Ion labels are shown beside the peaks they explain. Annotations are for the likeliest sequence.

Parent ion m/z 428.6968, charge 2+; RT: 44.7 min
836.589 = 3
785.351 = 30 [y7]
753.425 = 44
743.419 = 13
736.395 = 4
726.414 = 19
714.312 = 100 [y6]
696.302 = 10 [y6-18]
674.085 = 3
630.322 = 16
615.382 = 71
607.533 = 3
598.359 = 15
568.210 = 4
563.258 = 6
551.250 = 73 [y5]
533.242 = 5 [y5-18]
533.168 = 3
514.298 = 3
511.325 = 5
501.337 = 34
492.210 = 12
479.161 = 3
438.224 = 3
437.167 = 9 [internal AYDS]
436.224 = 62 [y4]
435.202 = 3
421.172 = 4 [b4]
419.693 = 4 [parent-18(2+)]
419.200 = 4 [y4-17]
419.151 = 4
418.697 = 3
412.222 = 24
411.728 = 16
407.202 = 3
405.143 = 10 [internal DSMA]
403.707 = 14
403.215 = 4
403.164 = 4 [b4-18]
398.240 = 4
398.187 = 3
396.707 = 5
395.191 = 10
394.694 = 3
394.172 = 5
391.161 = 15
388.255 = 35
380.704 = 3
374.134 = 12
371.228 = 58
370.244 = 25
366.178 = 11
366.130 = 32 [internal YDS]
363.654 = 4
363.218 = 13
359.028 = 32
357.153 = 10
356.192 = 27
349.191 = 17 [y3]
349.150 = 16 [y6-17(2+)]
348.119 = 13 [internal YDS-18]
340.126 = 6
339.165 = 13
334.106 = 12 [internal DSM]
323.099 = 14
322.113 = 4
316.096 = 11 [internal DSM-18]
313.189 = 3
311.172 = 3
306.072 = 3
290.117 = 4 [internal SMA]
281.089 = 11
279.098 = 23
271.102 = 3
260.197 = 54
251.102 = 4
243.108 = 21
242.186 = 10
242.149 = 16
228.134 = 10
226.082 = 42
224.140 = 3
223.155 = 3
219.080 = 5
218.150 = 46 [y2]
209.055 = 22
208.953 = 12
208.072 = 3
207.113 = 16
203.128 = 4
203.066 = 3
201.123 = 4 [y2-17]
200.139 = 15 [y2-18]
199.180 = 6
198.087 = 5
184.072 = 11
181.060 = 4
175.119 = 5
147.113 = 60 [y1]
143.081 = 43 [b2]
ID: AAYDSMAK
Probability correct: 0.99
Modified residues: none; Formula: C36H57N9O13S; Calculated mass: 855.3797 Da; Mass error: -0.7 ppm; Matched intensity: 38%; Cleavages seen: 7 of 7; Protein: Urocanate hydratase (hutU, Q6MJM2); Protein's organism: Bdellovibrio bacteriovorus
Further peaks fit a co-eluting peptide: NQNIQLK, 2+, precursor 429.25. Ions: b2 243.108, y2 260.197, b3 357.153, y3 388.255, y4 501.337, y5 615.382

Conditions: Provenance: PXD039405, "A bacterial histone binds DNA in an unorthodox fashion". Experimental condition: organism: Bdellovibrio bacteriovorus; material: cells; extract: whole cell extract; method: Q Exactive, HCD, 120 min gradient. Protease used: trypsin. Fragmentation mode: HCD.